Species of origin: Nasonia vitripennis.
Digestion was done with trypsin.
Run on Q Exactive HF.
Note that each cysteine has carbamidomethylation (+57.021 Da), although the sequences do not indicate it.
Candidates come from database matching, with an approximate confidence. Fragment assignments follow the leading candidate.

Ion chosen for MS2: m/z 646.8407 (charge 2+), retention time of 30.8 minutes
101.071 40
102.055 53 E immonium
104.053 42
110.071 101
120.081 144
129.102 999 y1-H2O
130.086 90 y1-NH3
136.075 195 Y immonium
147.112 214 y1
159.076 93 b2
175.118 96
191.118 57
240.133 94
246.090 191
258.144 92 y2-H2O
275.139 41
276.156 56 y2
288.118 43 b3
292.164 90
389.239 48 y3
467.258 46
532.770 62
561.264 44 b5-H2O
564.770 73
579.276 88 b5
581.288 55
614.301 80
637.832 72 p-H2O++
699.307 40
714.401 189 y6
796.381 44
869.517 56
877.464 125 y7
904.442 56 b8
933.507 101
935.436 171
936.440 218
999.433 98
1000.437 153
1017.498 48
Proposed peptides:
- TGEKYPEVLEK: confident
Modified residues: none
Calculated monoisotopic mass: 1291.6660 Da
Cleavages seen: 7 of 10
Protein: Prolyl endopeptidase (A0A7M7LLY6)
Position in protein: 237-247
Measured neutral mass: 1291.667 Da
Order not shown by the fragments: T1-G2, P6-V8